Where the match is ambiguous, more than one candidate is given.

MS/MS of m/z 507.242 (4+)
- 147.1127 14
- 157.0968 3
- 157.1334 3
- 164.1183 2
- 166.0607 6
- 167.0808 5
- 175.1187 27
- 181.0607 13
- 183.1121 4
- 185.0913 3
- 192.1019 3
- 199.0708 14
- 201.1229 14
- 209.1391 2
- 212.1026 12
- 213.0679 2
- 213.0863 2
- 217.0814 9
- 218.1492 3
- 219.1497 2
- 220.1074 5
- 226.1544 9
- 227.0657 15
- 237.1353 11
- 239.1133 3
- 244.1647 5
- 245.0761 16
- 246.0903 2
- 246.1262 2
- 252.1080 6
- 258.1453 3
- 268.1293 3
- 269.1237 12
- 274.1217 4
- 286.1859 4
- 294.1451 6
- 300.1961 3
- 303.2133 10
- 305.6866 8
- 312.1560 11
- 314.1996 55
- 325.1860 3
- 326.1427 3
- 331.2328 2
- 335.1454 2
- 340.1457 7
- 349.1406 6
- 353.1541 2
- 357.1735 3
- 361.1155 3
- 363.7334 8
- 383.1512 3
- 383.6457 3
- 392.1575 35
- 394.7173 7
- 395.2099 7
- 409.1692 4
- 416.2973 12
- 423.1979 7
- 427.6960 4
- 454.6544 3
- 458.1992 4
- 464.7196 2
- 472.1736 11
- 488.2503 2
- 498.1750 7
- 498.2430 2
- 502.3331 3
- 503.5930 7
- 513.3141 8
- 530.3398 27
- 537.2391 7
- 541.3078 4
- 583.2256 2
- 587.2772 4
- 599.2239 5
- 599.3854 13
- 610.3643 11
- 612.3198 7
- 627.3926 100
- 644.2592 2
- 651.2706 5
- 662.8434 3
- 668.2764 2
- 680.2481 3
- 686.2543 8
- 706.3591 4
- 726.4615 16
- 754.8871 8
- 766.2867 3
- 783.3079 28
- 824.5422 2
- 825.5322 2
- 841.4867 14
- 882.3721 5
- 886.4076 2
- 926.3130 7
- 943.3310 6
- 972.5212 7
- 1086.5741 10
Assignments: 627.39 y5; 314.20 y5 2+; 175.12 y1; 530.34 y4; 726.46 y6; 245.08 b2; 227.07 b2-H2O; 841.49 y7; 212.10 int(PN); 416.30 y3; 312.16 int(DVP); 610.36 y5-NH3; 303.21 y2; 1086.57 y9; 217.08 a2; 513.31 y4-NH3; 754.89 y13 2+; 363.73 y6 2+; 305.69 y5-NH3 2+; 423.20 int(PSTH); 537.24 int(PSTHN); 503.59 y13 3+; 612.32 y10 2+; 972.52 y8; 340.15 b3-H2O; 498.18 int(HNMD); 252.11 int(HN); 167.08 int(PS-H2O); 286.19 y2-NH3; 706.36 y12 2+; 274.12 int(IC(cam)); 325.19 int(PNI); 157.10 int(PS-CO); 662.84 y11 2+; 383.15 int(HNM); 239.11 int(TH); 326.14 int(STH); 361.12 int(NMD); 185.09 int(PS); 335.15 int(THN-H2O); 246.13 int(IC(cam)-CO); 668.28 int(PSTHNM); 246.09 int(NM); 353.15 int(THN)
Rank 1: EDIC(cam)PSTHNMDVPNIKR
Confidence: secure
Could also be: none close
PTMs: carbamidomethylation on C4 | Molecular formula: C83H136N26O29S2 | Matched intensity: 59% | Bonds covered: 14 of 16 | Residues whose order the peaks leave open: E1-D2, I3-C4

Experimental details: The sample is from Homo sapiens. Sample details: clinical group: rheumatoid arthritis; material: CD8+ T cells; method: LC-MS/MS Q Exactive. Fragmentation mode: HCD.